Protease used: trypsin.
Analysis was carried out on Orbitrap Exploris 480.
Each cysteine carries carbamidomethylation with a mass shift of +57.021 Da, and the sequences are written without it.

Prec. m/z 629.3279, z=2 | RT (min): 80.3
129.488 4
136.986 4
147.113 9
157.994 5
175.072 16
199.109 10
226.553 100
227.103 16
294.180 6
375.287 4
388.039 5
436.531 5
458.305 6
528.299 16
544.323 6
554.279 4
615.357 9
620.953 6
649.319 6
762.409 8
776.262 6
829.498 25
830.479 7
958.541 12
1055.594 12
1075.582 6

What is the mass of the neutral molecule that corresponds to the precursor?
Taking the proton mass 1.00728 off the m/z and then multiplying by 2 gives 1256.641 Da.

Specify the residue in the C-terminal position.
Lysine, symbol K.

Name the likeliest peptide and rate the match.
DSPETLAHLFK
P(correct): 0.99
Alternatives: none close

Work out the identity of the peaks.
147.11 (y1) | 175.07 (a2) | 294.18 (y2) | 528.30 (y9^2+) | 544.32 (y4) | 615.36 (y5) | 829.50 (y7) | 958.54 (y8) | 1055.59 (y9)

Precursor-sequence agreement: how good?
Computed m/z 629.3273, giving +0.9 ppm error.